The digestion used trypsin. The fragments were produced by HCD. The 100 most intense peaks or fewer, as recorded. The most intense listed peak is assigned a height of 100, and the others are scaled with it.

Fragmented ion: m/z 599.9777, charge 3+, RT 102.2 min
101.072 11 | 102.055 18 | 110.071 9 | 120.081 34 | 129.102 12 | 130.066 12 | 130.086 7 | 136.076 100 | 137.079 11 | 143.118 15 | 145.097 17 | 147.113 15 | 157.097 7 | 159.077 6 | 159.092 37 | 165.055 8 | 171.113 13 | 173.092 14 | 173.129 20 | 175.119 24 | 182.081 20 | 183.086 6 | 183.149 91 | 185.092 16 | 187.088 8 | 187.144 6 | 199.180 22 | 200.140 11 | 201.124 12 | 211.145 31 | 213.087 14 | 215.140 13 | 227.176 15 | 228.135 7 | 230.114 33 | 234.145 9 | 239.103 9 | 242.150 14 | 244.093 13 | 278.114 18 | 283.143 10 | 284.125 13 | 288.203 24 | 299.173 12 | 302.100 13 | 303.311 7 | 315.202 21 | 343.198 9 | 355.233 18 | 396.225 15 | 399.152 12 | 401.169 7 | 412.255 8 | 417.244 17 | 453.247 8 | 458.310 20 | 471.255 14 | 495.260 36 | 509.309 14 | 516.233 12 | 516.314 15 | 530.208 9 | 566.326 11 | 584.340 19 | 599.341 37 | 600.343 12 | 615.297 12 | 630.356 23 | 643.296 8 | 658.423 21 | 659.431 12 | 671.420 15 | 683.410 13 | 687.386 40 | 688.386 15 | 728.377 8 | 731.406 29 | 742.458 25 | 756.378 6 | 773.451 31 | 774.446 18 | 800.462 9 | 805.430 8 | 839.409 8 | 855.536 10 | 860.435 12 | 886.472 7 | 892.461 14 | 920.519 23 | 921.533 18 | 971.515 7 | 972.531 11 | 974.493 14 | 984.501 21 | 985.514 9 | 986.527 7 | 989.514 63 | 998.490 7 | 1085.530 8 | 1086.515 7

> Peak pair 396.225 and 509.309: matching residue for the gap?
That is a gap of 113.084, so it matches leucine or isoleucine (L/I) (residue mass 113.084).

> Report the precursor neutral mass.
1796.911 Da [(m/z − 1.00728) × 3].

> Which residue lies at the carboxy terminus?
Arginine, i.e. R.

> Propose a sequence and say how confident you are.
1. PIANLWENETNVELR (confidence 0.99)

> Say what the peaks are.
{"175.119": "y1", "288.203": "y2", "417.244": "y3", "516.314": "y4", "630.356": "y5", "731.406": "y6", "974.493": "y8", "211.145": "b2", "396.225": "b4", "509.309": "b5", "1085.530": "y9-H2O", "1086.515": "y9-NH3", "183.149": "a2", "299.173": "internal-IAN", "412.255": "internal-IANL", "102.055": "immonium E", "159.092": "immonium W"}

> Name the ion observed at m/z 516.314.
m/z 516.314: y4, the last 4 residues (VELR), charge 1+.

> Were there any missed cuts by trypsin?
No.